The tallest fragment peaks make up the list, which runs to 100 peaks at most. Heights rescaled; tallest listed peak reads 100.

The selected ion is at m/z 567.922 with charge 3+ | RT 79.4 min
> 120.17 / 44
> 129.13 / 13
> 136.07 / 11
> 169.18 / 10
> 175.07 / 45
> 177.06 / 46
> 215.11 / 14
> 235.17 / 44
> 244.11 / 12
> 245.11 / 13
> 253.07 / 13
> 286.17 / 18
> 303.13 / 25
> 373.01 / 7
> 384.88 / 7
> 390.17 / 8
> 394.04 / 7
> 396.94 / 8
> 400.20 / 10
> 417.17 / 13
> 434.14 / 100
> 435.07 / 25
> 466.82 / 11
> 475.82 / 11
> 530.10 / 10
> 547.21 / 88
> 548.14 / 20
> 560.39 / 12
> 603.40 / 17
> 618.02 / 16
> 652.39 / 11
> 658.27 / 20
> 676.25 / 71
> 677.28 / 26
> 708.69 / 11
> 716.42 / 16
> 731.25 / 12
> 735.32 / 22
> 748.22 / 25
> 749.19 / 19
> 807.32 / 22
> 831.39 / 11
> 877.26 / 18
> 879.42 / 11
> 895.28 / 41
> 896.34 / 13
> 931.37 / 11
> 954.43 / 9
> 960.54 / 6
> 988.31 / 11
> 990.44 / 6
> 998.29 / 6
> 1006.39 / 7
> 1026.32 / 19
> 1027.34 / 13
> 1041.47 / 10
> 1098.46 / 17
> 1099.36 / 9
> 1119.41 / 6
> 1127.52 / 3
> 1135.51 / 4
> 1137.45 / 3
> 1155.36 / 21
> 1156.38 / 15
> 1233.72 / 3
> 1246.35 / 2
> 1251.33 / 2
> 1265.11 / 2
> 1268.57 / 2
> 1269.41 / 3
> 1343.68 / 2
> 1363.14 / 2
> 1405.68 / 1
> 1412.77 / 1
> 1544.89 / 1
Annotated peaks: 120.17 is Imm-F, 175.07 is y1, 177.06 is a2, 286.17 is y2-17, 303.13 is y2, 417.17 is y3-17, 434.14 is y3, 435.07 is y3+i, 530.10 is y4-17, 547.21 is y4, 548.14 is y4+i, 618.02 is y10^2, 658.27 is y5-18, 676.25 is y5, 677.28 is y5+i, 748.22 is b7, 807.32 is y6, 877.26 is b8-18, 895.28 is b8, 896.34 is b8+i, 954.43 is y7, 1026.32 is b9, 1027.34 is b9+i, 1041.47 is y8, 1098.46 is y9, 1099.36 is y9+i, 1137.45 is b10-18, 1155.36 is b10, 1156.38 is b10+i, 1268.57 is b11
Rank 1: GFFDHGSFMEIMQR (prob. 99%)
PTMs: none
Molecular formula: C76H108N20O21S2
Calculated monoisotopic mass: 1700.7439 Da
Matched intensity: 66%
Source protein: acetyl-CoA carboxylase (LOC108715603, A0A1L8HZX3)
Position in protein: 2032-2045
Taxon: Xenopus laevis

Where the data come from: The sample was taken from Xenopus laevis. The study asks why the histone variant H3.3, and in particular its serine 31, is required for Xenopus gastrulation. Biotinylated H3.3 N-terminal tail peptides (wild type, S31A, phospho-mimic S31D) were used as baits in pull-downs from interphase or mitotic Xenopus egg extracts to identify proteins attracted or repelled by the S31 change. Experimental condition: material: egg extract; extract: biotinylated H3.3 N-terminal tail peptide pull-down, streptavidin beads. Protein cleavage by trypsin. The fragmentation method was HCD, and the measurements were made on Orbitrap Fusion. Expect fragment mass errors of up to 0.5 m/z.